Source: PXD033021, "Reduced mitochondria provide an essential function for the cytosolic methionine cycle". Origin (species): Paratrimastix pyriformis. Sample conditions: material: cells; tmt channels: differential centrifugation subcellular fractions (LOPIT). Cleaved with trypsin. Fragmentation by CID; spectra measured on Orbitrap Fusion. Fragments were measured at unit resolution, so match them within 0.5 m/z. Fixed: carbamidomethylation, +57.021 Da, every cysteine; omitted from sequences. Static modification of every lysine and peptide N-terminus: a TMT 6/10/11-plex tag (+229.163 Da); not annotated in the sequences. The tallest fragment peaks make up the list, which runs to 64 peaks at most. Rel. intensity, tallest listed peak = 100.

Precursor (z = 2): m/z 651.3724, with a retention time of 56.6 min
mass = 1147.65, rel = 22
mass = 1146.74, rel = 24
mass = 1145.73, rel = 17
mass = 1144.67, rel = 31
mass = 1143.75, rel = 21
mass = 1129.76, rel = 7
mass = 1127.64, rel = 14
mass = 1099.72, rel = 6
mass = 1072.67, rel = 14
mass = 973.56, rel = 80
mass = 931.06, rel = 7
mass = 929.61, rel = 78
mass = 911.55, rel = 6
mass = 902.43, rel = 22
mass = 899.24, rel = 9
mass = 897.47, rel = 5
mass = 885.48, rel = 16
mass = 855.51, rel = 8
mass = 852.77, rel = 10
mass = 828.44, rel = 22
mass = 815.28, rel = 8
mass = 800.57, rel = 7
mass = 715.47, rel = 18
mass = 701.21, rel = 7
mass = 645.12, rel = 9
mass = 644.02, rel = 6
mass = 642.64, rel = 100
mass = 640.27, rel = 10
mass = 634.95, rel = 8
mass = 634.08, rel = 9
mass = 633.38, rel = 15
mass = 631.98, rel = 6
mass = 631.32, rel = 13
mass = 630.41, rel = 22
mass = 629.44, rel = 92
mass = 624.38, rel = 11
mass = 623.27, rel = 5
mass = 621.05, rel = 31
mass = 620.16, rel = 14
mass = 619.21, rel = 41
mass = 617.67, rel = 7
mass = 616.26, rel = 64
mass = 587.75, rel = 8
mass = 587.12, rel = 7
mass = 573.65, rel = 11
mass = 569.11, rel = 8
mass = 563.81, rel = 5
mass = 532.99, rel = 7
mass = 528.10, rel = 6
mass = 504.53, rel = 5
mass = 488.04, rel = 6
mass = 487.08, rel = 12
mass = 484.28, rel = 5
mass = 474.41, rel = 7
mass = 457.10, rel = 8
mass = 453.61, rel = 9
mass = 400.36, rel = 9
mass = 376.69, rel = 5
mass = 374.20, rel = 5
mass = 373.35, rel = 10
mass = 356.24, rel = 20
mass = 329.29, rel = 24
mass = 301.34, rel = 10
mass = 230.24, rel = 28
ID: VASNNLTPTR
Estimated confidence: almost certain
Alternative assignments: none
Monoisotopic mass: 1300.7302 Da
Matched intensity: 40%
Cleavages seen: 6 of 9
Species: Paratrimastix pyriformis
Peaks accounted for: 301.34 (a1), 329.29 (b1), 356.24 (y3-NH3), 373.35 (y3), 400.36 (b2), 474.41 (y4), 642.64 (parent-H2O++), 715.47 (b5), 800.57 (a6), 828.44 (b6), 885.48 (y8-NH3), 902.43 (y8), 911.55 (b7-H2O), 929.61 (b7), 973.56 (y9), 1099.72 (a9), 1127.64 (b9)